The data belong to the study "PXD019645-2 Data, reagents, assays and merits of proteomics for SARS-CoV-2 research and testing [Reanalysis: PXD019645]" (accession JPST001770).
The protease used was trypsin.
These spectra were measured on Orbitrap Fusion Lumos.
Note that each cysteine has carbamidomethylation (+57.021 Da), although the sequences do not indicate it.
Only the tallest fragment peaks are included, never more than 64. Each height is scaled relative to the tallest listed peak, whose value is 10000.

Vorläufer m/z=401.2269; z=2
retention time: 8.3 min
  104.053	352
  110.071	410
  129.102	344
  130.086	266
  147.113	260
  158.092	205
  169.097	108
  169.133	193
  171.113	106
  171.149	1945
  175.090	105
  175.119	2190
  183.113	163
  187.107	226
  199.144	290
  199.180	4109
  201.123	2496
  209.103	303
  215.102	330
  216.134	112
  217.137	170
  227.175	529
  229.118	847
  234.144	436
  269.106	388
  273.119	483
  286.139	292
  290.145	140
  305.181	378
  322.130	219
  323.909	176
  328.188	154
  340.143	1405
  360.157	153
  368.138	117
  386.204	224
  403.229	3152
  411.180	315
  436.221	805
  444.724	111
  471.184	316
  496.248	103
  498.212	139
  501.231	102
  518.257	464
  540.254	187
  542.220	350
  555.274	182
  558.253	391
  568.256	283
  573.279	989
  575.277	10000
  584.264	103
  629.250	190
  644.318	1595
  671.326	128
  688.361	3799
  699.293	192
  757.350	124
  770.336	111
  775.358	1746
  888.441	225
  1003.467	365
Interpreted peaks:
158.09: y1-NH3
171.11: int LG
175.12: y1
199.18: a2
201.12: int DI-CO
227.18: b2
229.12: int DI
273.12: y2-NH3
286.14: int LGD
290.15: y2
386.20: y3-NH3
403.23: y3
501.23: y4-NH3
518.26: y4
558.25: y5-NH3
575.28: y5
688.36: y6
Assignment: ILGDIDR
Assignment confidence: 0.60
Lower-ranked matches: LLGDLDR - 0.35
Observed mass: 800.439 Da